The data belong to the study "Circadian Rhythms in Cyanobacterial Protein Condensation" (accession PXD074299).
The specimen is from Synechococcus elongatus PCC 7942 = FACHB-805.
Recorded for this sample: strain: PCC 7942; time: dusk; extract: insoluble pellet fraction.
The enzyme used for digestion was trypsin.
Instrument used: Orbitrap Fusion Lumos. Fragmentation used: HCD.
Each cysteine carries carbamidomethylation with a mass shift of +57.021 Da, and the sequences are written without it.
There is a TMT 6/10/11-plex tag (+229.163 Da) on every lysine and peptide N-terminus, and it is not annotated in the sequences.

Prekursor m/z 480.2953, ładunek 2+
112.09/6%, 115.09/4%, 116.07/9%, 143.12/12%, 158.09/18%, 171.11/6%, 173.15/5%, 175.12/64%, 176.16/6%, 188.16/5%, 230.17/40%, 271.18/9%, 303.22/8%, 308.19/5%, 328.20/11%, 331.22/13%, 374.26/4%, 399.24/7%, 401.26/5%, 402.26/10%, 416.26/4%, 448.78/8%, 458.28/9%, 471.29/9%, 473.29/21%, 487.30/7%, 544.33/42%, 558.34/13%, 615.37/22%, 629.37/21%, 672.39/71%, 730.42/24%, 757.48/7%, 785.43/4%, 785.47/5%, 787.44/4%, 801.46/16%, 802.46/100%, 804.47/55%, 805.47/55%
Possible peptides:
#1 TAAAAGIR	99%
Formula: C38[13C]4H75N12[15N]O12
Calculated monoisotopic mass: 958.5763 Da
Error: -0.2 ppm
Cleavages seen: 7 of 7
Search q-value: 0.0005
Measured neutral mass: 958.576 Da
Fragment ions: 175.12 is y1 +R, 416.26 is y4 +AGI, 487.30 is y5 +A, 558.34 is y6 +A, 629.37 is y7 +A, 331.22 is b1 +T, 402.26 is b2 +A, 473.29 is b3 +A, 544.33 is b4 +A, 615.37 is b5 +A, 672.39 is b6 +G, 785.47 is b7 +I, 158.09 is y1-NH3, 271.18 is y2-NH3, 328.20 is y3-NH3, 399.24 is y4-NH3, 303.22 is a1, 374.26 is a2, 757.48 is a7, 471.29 is precursor-H2O²⁺, 143.12 is internal GI-CO, 171.11 is internal GI, 112.09 is immonium R-NH3, 230.17 is intact tag